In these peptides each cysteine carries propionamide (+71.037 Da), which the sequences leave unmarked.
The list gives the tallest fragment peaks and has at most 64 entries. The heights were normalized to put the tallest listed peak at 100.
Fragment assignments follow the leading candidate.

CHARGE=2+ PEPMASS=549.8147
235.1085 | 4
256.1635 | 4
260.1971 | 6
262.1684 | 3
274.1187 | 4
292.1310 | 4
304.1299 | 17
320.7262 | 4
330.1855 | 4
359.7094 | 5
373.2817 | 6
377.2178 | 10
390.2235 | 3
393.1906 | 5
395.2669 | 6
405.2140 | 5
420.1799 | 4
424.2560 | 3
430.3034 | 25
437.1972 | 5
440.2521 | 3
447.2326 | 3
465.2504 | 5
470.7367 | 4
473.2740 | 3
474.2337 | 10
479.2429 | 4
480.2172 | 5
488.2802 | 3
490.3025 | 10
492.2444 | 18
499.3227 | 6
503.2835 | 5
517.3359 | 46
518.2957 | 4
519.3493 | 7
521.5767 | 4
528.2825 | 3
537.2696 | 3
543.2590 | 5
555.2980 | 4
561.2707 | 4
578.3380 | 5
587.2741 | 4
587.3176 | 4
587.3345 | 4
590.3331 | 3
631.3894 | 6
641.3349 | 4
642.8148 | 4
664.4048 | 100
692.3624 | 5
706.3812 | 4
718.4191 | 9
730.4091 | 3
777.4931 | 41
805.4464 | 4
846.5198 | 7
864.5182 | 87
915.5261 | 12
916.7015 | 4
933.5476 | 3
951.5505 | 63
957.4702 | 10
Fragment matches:
ion	m/z
y2	260.1971
y3	373.2817
y4	430.3034
y5	517.3359
y6	664.4048
y7	777.4931
y8	864.5182
y9	951.5505
b2	235.1085
y5-18	499.3227
y9-18	933.5476
b3-18	304.1299
internal-FSG-18	274.1187
internal-FSG	292.1310
internal-LFSG	405.2140
Leading candidate: FSSLFSGILK, probability 0.99
Modified residues: none; Calculated mass: 1097.6121 Da; Intensity explained: 62%; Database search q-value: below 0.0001; Source protein: DNA-dependent protein kinase catalytic subunit (PRKDC, P78527); Protein positions: 2809-2818; Measured neutral mass: 1097.615 Da; Peptide ends: one end was not made by the enzyme

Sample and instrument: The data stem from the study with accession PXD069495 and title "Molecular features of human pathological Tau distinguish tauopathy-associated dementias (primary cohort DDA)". The origin of the sample is Homo sapiens. Experimental condition: material: cerebral cortex; clinical group: chronic traumatic encephalopathy; extract: sarkosyl-insoluble fraction. The protease used was trypsin. What were the spectra measured on? timsTOF Pro.